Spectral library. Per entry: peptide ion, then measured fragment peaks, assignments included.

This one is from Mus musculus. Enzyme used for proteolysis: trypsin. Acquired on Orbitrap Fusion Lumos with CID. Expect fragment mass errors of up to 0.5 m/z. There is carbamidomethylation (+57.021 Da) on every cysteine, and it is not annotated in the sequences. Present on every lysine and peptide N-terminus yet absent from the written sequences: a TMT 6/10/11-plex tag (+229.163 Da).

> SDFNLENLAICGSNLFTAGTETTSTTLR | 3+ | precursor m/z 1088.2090
490.33; 6 y4
577.27; 12 y5
581.83; 6
617.27; 4
678.27; 6 y6
779.31; 20 y7
780.30; 7 y7 M+1
806.42; 5 b5
908.26; 7
909.31; 5
935.35; 5 b6
939.79; 100 b15^2
959.40; 4 y18^2
1009.44; 7 y9
1010.47; 4 y9 M+1
1013.20; 16 b16^2
1048.41; 8 y10-18
1049.53; 11 b7
1055.01; 4
1061.75; 4
1063.88; 7
1065.01; 4
1066.46; 39 y10
1067.54; 28 y10 M+1
1068.50; 4
1070.58; 12
1076.67; 40
1119.37; 7
1120.39; 5
1127.98; 4
1137.51; 9 y11
1138.58; 8 y11 M+1
1162.49; 12 b8
1163.58; 9 b8 M+1
1178.54; 7
1221.42; 4
1233.65; 21 b9 or b21-18^2
1234.63; 13
1238.50; 12 y12
1239.49; 7 y12 M+1
1240.24; 4
1243.12; 8
1284.83; 4
1293.55; 7
1326.00; 7
1335.09; 16 b23-18^2 or b23-17^2
1346.67; 23 b10
1347.80; 29
1367.60; 4 y13-18
1368.65; 6 y13-17
1369.68; 7
1378.81; 8
1385.67; 10 y13
1386.62; 8 y13 M+1
1387.61; 5
1429.39; 11
1470.85; 4
1479.88; 4
1506.71; 6 b11
1507.76; 6 b11 M+1
1536.51; 16
1545.33; 5
1650.95; 4
1878.75; 4
Est. probability: 99%

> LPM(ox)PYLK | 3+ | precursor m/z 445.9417
206.93; 1
220.90; 4
233.37; 8
245.40; 1
248.44; 3
261.30; 1
262.35; 2
294.40; 11 b3^2
328.96; 1
342.94; 15 b4^2
345.43; 2
366.40; 1
375.43; 36 y4^2
376.40; 42
377.39; 3
410.42; 100
418.57; 1
424.39; 79 b5^2
429.35; 1
430.15; 8
480.26; 1
480.91; 26 b6^2
488.27; 1
489.30; 76 y2
490.26; 6 y2 M+1
587.25; 37 b3
588.34; 4 b3 M+1
652.30; 2 y3
749.38; 9 y4
847.47; 4 b5
Est. probability: 99%